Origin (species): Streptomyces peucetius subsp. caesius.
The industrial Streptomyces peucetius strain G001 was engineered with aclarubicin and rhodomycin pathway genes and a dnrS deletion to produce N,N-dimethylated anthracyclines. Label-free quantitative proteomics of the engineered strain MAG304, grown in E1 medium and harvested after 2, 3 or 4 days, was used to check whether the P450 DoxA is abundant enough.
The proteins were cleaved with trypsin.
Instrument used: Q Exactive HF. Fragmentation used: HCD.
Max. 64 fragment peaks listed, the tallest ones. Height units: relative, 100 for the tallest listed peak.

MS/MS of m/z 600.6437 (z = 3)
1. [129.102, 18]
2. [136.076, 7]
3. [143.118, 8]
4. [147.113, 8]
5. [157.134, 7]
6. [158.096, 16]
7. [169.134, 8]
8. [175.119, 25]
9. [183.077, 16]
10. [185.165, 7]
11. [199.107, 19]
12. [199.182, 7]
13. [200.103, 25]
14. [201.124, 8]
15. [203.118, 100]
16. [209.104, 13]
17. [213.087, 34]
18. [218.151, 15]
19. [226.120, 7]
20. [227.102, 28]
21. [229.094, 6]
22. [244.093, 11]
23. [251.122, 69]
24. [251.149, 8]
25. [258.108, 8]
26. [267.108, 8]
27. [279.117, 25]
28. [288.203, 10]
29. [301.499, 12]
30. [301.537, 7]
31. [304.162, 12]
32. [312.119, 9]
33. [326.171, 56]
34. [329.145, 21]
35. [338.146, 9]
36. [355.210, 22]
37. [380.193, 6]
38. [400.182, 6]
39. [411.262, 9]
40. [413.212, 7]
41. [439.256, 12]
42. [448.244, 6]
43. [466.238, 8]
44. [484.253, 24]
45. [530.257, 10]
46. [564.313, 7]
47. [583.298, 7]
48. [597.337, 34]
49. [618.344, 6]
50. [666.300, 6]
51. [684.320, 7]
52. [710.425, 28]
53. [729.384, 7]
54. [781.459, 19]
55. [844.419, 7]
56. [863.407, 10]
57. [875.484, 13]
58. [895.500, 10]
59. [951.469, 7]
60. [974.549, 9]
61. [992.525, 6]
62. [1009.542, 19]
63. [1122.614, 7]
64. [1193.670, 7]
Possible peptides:
- FMAQEAINNALIEHAK, 0.99
Mods: none; Chemical formula: C79H126N22O24S; Mass error: +3.1 ppm; Backbone bonds with an ion: 11 of 15; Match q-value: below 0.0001; Protein: Uroporphyrinogen-III C-methyltransferase (cobA, A0ABY6I2D4); Location: 230-245; Precursor neutral mass: 1798.909 Da; Order not fixed by the main ion series: F1-M2, A3-E5, A6-I7
Fragment annotation: 129.102 y1-H2O | 147.113 y1 | 201.124 y2-NH3 | 218.151 y2 | 251.122 a2 | 279.117 b2 | 329.145 int. AQE | 338.146 int. EHA | 355.210 y3 | 380.193 int. IEH | 400.182 int. AQEA | 413.212 int. AINN | 466.238 y4-H2O | 484.253 y4 | 597.337 y5 | 710.425 y6 | 781.459 y7 | 895.500 y8 | 992.525 y9-NH3 | 1009.542 y9 | 1193.670 y11